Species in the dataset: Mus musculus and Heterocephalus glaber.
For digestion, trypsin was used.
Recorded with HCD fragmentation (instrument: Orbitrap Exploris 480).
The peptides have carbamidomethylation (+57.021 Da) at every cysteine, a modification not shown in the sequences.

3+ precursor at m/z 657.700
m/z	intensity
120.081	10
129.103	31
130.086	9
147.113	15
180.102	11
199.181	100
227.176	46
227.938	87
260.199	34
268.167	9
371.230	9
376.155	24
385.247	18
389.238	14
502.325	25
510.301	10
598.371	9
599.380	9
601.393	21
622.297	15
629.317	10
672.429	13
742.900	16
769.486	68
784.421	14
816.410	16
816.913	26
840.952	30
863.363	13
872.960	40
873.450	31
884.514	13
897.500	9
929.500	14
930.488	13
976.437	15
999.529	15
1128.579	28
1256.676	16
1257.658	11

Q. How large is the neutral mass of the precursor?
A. Neutral mass: 1970.078 Da; formula: (m/z − 1.00728) × 3.

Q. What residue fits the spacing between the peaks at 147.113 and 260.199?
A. The two peaks differ by 113.086; this matches leucine or isoleucine (L/I), residue mass 113.084.

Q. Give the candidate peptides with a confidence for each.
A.
#1 ILLM[Oxidation]DLKEDDPAVLELK	secure

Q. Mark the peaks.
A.
129.103: y1-H2O
130.086: y1-NH3
147.113: y1
199.181: a2
227.176: b2
260.199: y2
268.167: int PAV
371.230: y3-H2O
376.155: int LM[Oxidation]D
385.247: y7 2+
389.238: y3
502.325: y4
601.393: y5
672.429: y6
742.900: y13 2+
769.486: y7
784.421: y14-CH4SO 2+
816.410: y14 2+
816.913: y14 2+ 13C
872.960: y15 2+
884.514: y8
897.500: y16-CH4SO 2+
929.500: y16 2+
999.529: y9
1128.579: y10
1256.676: y11